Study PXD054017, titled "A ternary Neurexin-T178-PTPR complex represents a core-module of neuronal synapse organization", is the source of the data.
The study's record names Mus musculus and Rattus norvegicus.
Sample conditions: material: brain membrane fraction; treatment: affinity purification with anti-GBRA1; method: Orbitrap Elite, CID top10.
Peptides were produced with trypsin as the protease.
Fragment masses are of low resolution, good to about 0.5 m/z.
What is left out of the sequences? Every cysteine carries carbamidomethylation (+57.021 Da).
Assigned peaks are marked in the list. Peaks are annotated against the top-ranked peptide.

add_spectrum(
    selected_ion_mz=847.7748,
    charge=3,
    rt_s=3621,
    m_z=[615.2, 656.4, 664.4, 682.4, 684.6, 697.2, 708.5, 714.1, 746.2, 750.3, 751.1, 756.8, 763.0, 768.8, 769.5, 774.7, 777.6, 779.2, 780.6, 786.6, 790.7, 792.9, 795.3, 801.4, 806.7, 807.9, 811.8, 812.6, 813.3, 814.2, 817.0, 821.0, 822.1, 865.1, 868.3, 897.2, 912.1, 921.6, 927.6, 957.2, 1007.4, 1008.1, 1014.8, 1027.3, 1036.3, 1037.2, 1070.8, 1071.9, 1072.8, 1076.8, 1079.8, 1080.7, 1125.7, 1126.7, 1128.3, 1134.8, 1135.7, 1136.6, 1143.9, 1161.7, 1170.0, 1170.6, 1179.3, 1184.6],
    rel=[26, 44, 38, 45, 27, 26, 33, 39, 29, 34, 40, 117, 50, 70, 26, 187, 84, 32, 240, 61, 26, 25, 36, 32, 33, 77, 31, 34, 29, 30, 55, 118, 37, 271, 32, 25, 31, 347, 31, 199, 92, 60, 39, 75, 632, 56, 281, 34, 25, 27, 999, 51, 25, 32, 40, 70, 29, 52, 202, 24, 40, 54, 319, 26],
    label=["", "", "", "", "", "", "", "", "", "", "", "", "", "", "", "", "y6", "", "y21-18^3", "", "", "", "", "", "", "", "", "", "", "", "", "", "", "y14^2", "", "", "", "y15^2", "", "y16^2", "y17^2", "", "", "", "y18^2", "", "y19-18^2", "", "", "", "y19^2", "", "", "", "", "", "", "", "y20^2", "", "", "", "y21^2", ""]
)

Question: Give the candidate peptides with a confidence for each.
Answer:
#1 AIAQSGTAISSWSVNYQPLKYTR	very strong, 99%

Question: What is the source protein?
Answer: Neuroligin-2 (Nlgn2, Q69ZK9, Mus musculus), residues 287 to 309; the same sequence is also encoded elsewhere (other genes: 1).

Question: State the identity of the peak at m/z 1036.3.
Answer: Ion y18^2 is the peak at m/z 1036.3: the last 18 residues (GTAISSWSVNYQPLKYTR), charge 2+.

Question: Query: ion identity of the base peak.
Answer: m/z 1079.8 corresponds to y19^2, i.e. the last 19 residues (SGTAISSWSVNYQPLKYTR), charge 2+.